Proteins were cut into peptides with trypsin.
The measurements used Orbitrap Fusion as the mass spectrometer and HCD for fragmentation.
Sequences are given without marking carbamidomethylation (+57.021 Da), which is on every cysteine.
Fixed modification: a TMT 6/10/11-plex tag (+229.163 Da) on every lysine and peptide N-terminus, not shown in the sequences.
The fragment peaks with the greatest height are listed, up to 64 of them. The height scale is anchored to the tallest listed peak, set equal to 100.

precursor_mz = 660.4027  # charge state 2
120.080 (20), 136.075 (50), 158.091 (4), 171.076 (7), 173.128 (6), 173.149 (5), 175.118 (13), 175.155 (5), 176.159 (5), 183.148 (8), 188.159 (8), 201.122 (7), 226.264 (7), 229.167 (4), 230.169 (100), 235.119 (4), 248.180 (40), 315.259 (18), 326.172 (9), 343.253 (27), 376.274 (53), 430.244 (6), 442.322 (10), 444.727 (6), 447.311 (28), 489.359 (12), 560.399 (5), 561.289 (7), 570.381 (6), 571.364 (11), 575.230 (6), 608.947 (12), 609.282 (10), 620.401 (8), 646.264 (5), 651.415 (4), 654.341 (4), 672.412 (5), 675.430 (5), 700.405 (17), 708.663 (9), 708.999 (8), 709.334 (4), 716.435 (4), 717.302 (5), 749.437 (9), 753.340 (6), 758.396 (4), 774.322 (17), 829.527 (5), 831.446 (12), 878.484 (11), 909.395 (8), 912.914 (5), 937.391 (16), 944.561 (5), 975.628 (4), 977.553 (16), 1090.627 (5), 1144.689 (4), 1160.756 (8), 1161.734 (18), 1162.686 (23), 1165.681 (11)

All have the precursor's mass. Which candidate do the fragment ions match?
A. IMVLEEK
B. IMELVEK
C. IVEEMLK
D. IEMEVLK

Option C.

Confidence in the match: confident
Assigned peaks: cleaved tag 230.169, y1 376.274, b1 343.253, a1 315.259, b4 700.405, y6 977.553, y2 489.359, b5 831.446, b3 571.364, y5 878.484, b2 442.322, y4 749.437, y3 620.401, a4 672.412